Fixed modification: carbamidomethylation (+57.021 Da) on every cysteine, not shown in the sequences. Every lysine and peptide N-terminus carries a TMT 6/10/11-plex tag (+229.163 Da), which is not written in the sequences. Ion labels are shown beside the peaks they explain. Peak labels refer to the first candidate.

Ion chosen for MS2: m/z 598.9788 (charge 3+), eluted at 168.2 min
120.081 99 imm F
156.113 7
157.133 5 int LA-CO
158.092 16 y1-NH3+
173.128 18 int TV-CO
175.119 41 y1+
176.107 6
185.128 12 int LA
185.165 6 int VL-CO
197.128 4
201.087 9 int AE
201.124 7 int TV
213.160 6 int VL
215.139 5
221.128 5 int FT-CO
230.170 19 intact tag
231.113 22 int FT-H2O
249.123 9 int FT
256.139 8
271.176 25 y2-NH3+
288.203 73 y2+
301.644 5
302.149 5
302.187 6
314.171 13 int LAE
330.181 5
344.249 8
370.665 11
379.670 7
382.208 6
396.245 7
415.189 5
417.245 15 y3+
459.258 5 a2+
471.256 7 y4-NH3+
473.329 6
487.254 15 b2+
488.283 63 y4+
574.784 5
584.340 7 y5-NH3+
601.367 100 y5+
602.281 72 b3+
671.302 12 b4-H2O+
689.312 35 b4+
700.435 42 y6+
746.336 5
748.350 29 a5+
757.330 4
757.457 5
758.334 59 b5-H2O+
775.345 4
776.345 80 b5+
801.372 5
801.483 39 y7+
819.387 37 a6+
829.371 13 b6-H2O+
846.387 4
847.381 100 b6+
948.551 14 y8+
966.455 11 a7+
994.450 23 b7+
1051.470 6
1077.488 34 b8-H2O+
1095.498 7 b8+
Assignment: PCDSSAFTVLAELR
Confidence: secure
Other contenders: none in contention
Precursor mass error: -2.2 ppm
Share of listed intensity explained: 90%
Source protein: Mucin-5AC (MUC5AC, P98088)
Position in protein: 463-476
Neutral mass: 1793.915 Da

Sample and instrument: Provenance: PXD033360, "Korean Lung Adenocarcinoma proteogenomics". Species: Homo sapiens. Sample conditions: material: lung tissue; clinical group: never-smoker lung adenocarcinoma without EGFR or ALK alteration; extract: tryptic peptides, high-pH reversed-phase fraction, global proteome; fraction: 17. The proteins had been digested by trypsin. Instrument: Q Exactive, HCD.